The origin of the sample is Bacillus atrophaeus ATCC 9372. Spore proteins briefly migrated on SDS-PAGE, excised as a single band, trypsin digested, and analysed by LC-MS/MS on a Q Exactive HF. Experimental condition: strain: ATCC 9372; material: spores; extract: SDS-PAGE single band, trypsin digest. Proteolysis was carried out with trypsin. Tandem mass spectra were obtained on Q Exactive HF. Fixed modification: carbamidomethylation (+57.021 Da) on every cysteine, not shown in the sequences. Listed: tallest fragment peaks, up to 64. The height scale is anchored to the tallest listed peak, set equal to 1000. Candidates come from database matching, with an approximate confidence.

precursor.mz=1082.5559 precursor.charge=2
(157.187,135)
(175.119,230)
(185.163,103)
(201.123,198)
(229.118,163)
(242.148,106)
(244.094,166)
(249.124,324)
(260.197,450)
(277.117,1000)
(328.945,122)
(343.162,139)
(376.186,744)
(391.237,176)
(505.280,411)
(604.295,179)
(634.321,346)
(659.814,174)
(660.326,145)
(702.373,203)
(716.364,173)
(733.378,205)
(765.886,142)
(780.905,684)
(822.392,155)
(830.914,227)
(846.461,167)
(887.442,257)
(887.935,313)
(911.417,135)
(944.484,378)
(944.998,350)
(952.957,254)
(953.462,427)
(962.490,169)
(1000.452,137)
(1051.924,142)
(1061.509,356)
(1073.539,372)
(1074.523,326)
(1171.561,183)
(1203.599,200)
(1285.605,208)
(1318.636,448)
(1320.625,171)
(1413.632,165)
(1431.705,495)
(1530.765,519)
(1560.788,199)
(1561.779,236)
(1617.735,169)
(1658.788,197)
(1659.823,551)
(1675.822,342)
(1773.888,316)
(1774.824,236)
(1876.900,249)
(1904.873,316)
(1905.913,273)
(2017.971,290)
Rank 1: FEVIDSENLRDIVENMIK, firm, 99%
Monoisotopic mass: 2163.0882 Da | Mass error: +4.2 ppm | Explained intensity: 71% | Bonds covered: 12 of 17 | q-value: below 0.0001 | From protein: Protein translocase subunit SecA (secA, A0ABM5M1H7) | Position in protein: 615-632 | Protein's organism: Bacillus atrophaeus | Neutral mass: 2163.097 Da | Stretches of unproven order: F1-E2, S6-R10
Peak assignments:
260.197: y2
391.237: y3
505.280: y4
634.321: y5
733.378: y6
846.461: y7
1560.788: y13
780.905: y13++
1675.822: y14
944.484: y16++
277.117: b2
376.186: b3
604.295: b5
1203.599: b10
1318.636: b11
659.814: b11++
1431.705: b12
716.364: b12++
1530.765: b13
765.886: b13++
1659.823: b14
1773.888: b15
887.442: b15++
1904.873: b16
952.957: b16++
2017.971: b17
1658.788: y14-NH3
249.124: a2
1876.900: a16
1073.539: parent-H2O++
201.123: int EV-CO
229.118: int EV
244.094: int EN
343.162: int VEN
953.462: b16++ M+1
1561.779: y13 M+1